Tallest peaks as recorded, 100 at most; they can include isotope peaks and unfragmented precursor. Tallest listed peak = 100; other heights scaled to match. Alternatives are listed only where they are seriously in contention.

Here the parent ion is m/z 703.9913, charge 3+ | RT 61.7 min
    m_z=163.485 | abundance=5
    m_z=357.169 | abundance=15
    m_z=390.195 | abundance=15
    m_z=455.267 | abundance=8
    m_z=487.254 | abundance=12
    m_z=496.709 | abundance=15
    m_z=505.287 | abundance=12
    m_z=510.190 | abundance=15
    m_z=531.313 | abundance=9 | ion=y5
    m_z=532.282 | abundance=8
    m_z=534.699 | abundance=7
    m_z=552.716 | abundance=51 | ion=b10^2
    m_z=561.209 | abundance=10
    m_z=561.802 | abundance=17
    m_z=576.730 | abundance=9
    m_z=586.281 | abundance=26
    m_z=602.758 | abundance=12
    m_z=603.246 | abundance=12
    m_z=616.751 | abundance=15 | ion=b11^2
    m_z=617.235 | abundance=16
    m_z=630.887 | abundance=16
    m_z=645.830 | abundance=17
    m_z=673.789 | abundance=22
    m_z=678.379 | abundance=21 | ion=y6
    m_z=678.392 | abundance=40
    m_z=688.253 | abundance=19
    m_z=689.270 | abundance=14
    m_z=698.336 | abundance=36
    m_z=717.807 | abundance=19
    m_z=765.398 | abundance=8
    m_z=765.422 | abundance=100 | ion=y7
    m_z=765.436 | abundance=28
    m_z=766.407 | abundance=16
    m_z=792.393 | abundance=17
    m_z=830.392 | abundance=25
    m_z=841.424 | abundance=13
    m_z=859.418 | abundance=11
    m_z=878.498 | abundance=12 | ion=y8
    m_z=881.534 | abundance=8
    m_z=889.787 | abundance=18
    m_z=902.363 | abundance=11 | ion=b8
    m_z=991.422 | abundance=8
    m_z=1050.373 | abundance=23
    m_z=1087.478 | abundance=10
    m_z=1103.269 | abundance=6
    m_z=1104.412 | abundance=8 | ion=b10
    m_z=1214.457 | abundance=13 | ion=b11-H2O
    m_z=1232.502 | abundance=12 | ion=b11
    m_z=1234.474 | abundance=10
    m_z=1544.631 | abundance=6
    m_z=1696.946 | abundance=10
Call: DGSYHQVDSDQLSFELAAK (highly likely, 90%)
Mods: none
Chemical formula: C91H136N24O34
Theoretical neutral mass: 2108.9651 Da
Precursor mass error: -6.2 ppm
Bonds covered: 6 of 18
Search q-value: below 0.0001
From protein: Elongation factor G (fusA, A0A3M7LG00)
Measured neutral mass: 2108.952 Da

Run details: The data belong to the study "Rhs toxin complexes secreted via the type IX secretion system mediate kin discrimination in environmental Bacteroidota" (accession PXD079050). Material from Chryseobacterium nematophagum was analysed. Recorded for this sample: material: culture supernatant (secreted proteins); time: overnight culture; extract: TCA precipitation. Peptides were produced with trypsin as the protease. Spectra from timsTOF HT.